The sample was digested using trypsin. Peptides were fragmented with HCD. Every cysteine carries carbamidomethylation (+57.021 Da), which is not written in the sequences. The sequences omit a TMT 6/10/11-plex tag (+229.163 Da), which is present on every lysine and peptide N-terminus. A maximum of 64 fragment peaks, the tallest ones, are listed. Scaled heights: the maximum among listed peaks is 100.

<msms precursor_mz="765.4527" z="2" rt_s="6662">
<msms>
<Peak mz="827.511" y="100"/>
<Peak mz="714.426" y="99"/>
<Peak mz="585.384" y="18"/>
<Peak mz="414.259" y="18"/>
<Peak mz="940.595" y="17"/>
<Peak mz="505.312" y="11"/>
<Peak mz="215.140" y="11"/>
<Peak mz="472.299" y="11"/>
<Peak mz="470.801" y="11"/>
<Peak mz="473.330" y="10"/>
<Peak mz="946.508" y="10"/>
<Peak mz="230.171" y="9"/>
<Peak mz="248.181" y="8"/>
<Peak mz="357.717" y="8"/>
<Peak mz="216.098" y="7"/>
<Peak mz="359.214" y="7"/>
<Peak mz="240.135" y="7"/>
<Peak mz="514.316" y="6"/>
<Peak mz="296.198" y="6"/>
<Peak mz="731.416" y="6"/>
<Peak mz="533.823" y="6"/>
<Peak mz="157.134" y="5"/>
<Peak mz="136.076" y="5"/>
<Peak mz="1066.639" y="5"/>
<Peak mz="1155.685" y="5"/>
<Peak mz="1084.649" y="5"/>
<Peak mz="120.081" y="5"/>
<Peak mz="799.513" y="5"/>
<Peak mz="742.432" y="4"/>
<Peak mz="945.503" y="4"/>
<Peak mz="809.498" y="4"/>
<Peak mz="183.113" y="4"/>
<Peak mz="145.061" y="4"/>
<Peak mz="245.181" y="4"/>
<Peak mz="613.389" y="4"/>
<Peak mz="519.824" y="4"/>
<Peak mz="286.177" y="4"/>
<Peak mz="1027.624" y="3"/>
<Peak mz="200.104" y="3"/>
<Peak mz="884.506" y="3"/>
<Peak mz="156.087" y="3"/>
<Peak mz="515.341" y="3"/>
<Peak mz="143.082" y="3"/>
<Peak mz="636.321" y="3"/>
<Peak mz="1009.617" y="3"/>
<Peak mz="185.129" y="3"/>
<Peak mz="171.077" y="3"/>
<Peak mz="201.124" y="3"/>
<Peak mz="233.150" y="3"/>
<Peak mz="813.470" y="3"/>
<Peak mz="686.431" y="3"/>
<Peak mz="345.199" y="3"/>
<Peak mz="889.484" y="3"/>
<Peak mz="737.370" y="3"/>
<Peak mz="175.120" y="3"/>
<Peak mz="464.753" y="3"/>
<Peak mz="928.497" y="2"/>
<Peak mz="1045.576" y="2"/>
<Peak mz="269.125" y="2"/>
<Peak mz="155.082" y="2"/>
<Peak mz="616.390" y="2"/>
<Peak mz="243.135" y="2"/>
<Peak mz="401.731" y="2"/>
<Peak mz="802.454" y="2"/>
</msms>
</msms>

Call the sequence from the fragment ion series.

Precursor neutral mass is 1528.891 Da (m/z 765.4527, charge state 2+).

In the b series, reading runs from the N-terminus and begins at a proton (1.007):
b1 359.214: +358.207 = E with the terminal +229.16
b2 472.299: +113.085 = L/I
b3 585.384: +113.085 = L/I
b4 714.426: +129.042 = E
b5 827.511: +113.085 = L/I
b6 940.595: +113.084 = L/I
b7 1027.624: +87.029 = S
b8 1084.649: +57.025 = G
b9 1155.685: +71.036 = A
MH+ minus water minus the last b ion: 356.20 = a gap of unknown composition

Combined: ELLELLSGA<356.20>. These steps give only the mass of each gap. L is written for L/I.

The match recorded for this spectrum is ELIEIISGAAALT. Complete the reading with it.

356.20 Da is AALT, whose residues add up to 356.206.
Total: 1528.892 Da calculated, 1528.891 Da from the precursor.

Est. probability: 99%
Ion assignments: 233.150 is y2 | 359.214 is b1 | 472.299 is b2 | 585.384 is b3 | 714.426 is b4 | 827.511 is b5 | 940.595 is b6 | 1027.624 is b7 | 1084.649 is b8 | 1155.685 is b9 | 215.140 is y2-H2O | 286.177 is y3-H2O | 809.498 is b5-H2O | 1009.617 is b7-H2O | 1066.639 is b8-H2O | 686.431 is a4 | 799.513 is a5 | 143.082 is internal-AA | 145.061 is internal-SG | 157.134 is internal-AL-CO | 183.113 is internal-IS-H2O | 185.129 is internal-AL | 200.104 is internal-GAA | 201.124 is internal-IS | 216.098 is internal-SGA | 243.135 is internal-IE | 230.171 is tag ion